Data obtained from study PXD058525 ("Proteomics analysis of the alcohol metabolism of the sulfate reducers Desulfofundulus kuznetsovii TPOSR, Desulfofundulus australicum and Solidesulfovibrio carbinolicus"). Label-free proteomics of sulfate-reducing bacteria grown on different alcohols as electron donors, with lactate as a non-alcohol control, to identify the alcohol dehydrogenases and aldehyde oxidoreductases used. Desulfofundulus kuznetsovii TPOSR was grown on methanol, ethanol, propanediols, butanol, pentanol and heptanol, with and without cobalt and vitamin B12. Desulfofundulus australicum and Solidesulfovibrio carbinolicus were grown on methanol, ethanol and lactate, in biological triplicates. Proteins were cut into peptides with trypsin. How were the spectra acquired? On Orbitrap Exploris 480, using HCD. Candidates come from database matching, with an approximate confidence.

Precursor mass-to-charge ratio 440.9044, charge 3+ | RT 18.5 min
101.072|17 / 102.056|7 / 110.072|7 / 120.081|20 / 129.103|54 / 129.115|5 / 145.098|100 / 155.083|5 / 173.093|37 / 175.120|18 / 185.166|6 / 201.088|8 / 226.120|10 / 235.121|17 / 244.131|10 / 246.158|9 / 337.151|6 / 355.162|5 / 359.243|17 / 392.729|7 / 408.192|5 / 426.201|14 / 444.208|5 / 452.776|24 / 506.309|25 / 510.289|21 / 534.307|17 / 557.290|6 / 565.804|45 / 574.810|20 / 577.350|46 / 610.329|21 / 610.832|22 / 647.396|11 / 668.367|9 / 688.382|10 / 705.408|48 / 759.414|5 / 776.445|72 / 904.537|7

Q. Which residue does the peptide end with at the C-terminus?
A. That is arginine (R).

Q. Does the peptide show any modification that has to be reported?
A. No.

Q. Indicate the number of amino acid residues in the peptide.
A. It has 12 residues.

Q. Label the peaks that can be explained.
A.
y(1)	175.120
y(2)	246.158
y(3)	359.243
y(4)	506.309
y(5)	577.350
y(6)	705.408
y(7)	776.445
y(8)	904.537
y(8)^2+	452.776
y(9)^2+	510.289
y(10)^2+	574.810
y(11)^2+	610.329
b(2)	173.093
y(6)-NH3	688.382
y(7)-NH3	759.414
y(10)-H2O^2+	565.804
b(2)-H2O	155.083
a(2)	145.098
AE internal	201.088
DK internal	244.131
AEDK internal	444.208
Imm-Q	101.072
Imm-E	102.056
Imm-F	120.081
Imm-R	129.115
y(11)^2+ M+1	610.832

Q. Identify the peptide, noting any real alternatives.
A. TAEDKAQAFLAR (almost certain, 99%)